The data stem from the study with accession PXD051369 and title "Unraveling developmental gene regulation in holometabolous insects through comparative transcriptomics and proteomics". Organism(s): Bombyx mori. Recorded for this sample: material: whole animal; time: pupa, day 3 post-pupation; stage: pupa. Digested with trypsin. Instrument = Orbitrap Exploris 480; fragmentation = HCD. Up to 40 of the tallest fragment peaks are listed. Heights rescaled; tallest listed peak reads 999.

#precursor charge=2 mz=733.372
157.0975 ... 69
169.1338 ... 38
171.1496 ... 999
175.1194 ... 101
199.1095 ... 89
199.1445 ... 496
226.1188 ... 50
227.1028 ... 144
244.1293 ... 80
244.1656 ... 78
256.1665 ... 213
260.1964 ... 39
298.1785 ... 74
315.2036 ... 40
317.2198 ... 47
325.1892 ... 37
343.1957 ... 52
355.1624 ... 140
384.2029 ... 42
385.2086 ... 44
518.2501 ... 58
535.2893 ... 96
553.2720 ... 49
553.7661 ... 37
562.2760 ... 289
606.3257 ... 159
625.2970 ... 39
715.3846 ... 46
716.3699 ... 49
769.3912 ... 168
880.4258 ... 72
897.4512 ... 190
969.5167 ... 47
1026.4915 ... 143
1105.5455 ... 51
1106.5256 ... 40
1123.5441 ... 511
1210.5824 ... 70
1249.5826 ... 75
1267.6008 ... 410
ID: VVGSPEQYAW[Dioxidation]GIK
Match confidence: 0.90
Competing matches: nothing close
Modifications: dioxidation on W10; Calculated mass: 1464.7249 Da; Bonds covered: 10 of 12; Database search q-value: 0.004; Neutral mass: 1464.729 Da
Annotated peaks:
- y2, 260.20
- y3, 317.22
- y4, 535.29
- y5, 606.33
- y6, 769.39
- y7, 897.45
- y8, 1026.49
- y9, 1123.54
- y9++, 562.28
- y10, 1210.58
- y11, 1267.60
- b2, 199.14
- b3, 256.17
- b4, 343.20
- y7-NH3, 880.43
- y9-NH3, 1106.53
- y9-H2O++, 553.27
- y9-NH3++, 553.77
- y11-H2O, 1249.58
- y11-H2O++, 625.30
- b4-H2O, 325.19
- a2, 171.15
- a4, 315.20
- int. VG, 157.10
- int. PE-CO, 199.11
- int. VGS-H2O, 226.12
- int. PE, 227.10
- int. VGS, 244.13
- int. PEQ, 355.16